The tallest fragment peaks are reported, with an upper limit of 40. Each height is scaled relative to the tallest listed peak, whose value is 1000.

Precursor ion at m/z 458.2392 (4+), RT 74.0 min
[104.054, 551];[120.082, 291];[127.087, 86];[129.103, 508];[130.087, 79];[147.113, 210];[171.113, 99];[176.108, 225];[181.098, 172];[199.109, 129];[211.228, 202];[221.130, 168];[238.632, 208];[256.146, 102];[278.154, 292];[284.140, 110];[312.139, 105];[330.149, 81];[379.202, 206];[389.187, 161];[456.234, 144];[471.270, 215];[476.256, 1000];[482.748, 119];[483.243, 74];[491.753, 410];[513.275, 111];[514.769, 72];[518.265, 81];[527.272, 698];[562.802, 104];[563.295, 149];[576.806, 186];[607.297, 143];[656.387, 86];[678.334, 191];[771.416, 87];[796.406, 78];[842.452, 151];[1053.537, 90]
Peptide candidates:
1. KTDVTHTQAAVAMPTMK 0.99
Elemental formula: C77H132N22O25S2
Mass error: +5.5 ppm
Matched intensity: 71%
Bond coverage: 9 of 16
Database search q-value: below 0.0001
Neutral mass: 1828.928 Da
Ions assigned: 147.11 y1 +K | 278.15 y2 +M | 379.20 y3 +T | 476.26 y4 +P | 238.63 y4++ | 607.30 y5 +M | 678.33 y6 +A | 456.23 b8++ | 491.75 b9++ +A | 1053.54 b10 +A | 527.27 b10++ | 576.81 b11++ +V | 518.27 b15+++ | 129.10 y1-H2O | 130.09 y1-NH3 | 181.10 y3-H2O++ | 482.75 b9-H2O++ | 483.24 b9-NH3++ | 171.11 internal-AV | 199.11 internal-PT | 312.14 internal-MPT-H2O | 330.15 internal-MPT | 104.05 imm. M

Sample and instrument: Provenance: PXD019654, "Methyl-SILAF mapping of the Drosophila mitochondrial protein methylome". The origin of the sample is Drosophila melanogaster. The digestion used trypsin. Fragmentation method: HCD.